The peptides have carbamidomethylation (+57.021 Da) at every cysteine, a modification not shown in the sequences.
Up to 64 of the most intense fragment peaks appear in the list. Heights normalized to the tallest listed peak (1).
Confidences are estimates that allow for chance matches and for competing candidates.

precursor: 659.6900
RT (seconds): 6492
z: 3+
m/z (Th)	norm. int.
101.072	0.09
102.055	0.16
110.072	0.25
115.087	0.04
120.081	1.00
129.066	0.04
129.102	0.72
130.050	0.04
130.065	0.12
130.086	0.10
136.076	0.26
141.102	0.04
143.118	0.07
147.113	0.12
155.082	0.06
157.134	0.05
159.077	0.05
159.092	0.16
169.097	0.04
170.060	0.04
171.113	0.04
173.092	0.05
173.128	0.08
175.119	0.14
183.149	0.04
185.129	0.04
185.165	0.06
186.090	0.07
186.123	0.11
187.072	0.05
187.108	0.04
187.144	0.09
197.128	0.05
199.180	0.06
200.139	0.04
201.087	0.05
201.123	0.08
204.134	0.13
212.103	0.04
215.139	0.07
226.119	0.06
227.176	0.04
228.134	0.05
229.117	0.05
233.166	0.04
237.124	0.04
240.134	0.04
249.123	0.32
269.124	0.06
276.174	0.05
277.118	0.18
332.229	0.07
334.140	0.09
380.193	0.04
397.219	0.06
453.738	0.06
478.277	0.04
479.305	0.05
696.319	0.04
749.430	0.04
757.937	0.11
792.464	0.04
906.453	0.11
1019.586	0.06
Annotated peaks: 147.113 [y1 +K], 204.134 [y2 +G], 332.229 [y3 +K], 792.464 [y7], 1019.586 [y9 +NL], 757.937 [y14^2], 277.118 [b2 +FE], 334.140 [b3 +G], 129.102 [y1-H2O], 130.086 [y1-NH3], 186.123 [y2-H2O], 187.108 [y2-NH3], 749.430 [y14-NH3^2], 249.123 [a2], 269.124 [PGN internal], 397.219 [PGNK internal], 102.055 [imm(E)], 120.081 [imm(F)]
Peptide call: FEGEPGNKVNLAELFKGK, 90%
Formula: C90H141N23O27; Mass error: +5.8 ppm; Explained intensity: 52%; Bonds covered: 8 of 17; Source protein: Peroxiredoxin-5, mitochondrial (PRDX5, P30044); Location: 68-85

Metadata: The biological source of the sample is Homo sapiens. Sample details: material: peripheral blood mononuclear cells; treatment: inflammatory stimulation plus dexamethasone; extract: cytoplasmic proteins. For these spectra the fragmentation method was HCD.